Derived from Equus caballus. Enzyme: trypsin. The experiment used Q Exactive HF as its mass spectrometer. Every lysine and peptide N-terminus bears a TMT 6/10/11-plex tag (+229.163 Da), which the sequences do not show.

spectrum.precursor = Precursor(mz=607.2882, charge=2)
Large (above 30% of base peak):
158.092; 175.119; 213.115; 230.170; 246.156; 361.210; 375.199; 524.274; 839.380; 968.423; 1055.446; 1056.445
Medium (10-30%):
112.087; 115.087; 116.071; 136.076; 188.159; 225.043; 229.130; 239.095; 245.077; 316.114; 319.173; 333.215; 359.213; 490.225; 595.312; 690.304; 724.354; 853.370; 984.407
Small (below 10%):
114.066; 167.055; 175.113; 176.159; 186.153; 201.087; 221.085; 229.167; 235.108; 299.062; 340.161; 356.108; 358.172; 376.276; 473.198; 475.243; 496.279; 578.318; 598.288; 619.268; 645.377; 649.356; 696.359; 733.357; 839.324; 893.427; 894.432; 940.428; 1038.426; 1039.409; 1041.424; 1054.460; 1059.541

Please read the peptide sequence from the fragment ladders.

The precursor sits at m/z 607.2882 with charge 2+, so the neutral mass is 1212.562 Da.

y ions read from the C-terminal end; the starting point is water plus a proton (19.018):
y1 175.119: +156.101 = R
y2 246.156: +71.037 = A
y3 375.199: +129.043 = E
y4 490.225: +115.026 = D
y5 619.268: +129.043 = E
y6 690.304: +71.036 = A
y7 853.370: +163.066 = Y
Beyond the last y ion, up to the whole peptide (MH+): 360.20 = M with the terminal +229.16

b-ion series, N-terminus onward, starting at 1.007 (a proton):
b1 361.210: +360.203 = M with the terminal +229.16
b2 524.274: +163.064 = Y
b3 595.312: +71.038 = A
b4 724.354: +129.042 = E
b5 839.380: +115.026 = D
b6 968.423: +129.043 = E
From the last b ion to the whole peptide (MH+ - H2O): 227.14 = a gap consistent with A + R, or L/I + N, or Q + V

Match: MYAEDEAR, calculated mass 1212.565 Da.

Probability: 99%
Fragment annotation: 112.087: R-NH3 immonium; 136.076: Y immonium; 158.092: y1-NH3; 175.119: y1; 201.087: int. AE; 229.130: y2-NH3; 230.170: whole tag; 235.108: int. YA; 245.077: int. ED; 246.156: y2; 316.114: int. AED; 333.215: a1; 358.172: y3-NH3; 361.210: b1; 375.199: y3; 473.198: y4-NH3; 490.225: y4; 496.279: a2; 524.274: b2; 595.312: b3; 598.288: p-H2O++; 619.268: y5; 690.304: y6; 696.359: a4; 724.354: b4; 839.380: b5; 853.370: y7; 940.428: a6; 968.423: b6